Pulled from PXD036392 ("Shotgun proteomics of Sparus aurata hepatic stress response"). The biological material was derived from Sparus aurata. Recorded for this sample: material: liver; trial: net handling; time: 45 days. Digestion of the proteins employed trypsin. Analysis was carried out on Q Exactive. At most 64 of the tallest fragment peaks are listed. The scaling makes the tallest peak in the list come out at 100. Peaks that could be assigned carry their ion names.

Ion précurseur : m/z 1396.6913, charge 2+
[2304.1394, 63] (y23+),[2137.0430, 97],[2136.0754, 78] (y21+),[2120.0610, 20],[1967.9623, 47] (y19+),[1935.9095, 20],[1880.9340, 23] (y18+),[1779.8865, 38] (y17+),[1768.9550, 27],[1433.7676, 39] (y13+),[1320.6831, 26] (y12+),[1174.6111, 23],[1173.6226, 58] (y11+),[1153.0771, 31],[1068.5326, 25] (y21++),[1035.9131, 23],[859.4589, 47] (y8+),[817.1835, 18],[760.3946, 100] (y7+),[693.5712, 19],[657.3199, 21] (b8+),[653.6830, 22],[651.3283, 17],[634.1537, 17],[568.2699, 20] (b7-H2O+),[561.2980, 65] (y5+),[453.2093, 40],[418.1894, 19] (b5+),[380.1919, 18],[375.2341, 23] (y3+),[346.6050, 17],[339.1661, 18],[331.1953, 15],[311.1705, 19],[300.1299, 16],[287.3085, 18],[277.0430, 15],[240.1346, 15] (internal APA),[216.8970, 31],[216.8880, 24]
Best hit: AASTSAPAPASTSSGDLFSNIVAQGETVR (90%)
Theoretical neutral mass: 2791.3624 Da; Mass error: +2.0 ppm; Matched intensity: 55%; Bond coverage: 13 of 28; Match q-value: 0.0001; Protein's organism: Sparus aurata; Order not fixed by the main ion series: A1-S5, P7-A8, P9-A10, S13-D16, S19-I21, A23-Q24, G25-E26, T27-R29